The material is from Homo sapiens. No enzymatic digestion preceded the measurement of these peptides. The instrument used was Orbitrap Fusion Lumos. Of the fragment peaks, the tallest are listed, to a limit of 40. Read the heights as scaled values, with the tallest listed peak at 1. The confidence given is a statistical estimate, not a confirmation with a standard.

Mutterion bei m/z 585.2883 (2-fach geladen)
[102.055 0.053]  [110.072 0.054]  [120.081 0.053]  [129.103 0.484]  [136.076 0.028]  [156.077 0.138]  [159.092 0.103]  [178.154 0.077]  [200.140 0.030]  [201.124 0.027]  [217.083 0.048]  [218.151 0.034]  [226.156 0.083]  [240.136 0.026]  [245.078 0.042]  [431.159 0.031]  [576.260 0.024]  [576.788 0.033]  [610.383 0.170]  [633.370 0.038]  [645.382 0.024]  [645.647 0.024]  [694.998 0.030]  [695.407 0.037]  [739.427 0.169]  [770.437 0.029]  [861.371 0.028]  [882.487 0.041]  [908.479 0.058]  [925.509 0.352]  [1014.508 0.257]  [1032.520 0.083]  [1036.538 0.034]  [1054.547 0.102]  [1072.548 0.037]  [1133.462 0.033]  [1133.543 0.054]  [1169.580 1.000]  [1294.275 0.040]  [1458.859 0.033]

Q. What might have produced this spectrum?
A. DEWEGLRKH
Estimated confidence: confident

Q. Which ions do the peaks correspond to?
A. {"immonium E": 102.055, "immonium H": 110.072, "y1": 156.077, "immonium W": 159.092, "a2": 217.083, "b2": 245.078, "b3": 431.159, "y5": 610.383, "y6": 739.427, "y7-NH3": 908.479, "y7": 925.509, "b8": 1014.508, "y8-H2O": 1036.538, "y8": 1054.547, "precursor": 1169.580}

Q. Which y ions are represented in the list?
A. y1, y5, y6, y7 and y8.

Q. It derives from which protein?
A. RNA helicase aquarius (AQR, O60306), residues 551 to 559.

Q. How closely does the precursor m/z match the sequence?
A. The theoretical value, m/z 585.2885, yields a relative error of -0.4 ppm.

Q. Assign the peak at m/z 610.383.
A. The peak at m/z 610.383 is y5: the last 5 residues (GLRKH), charge 1+.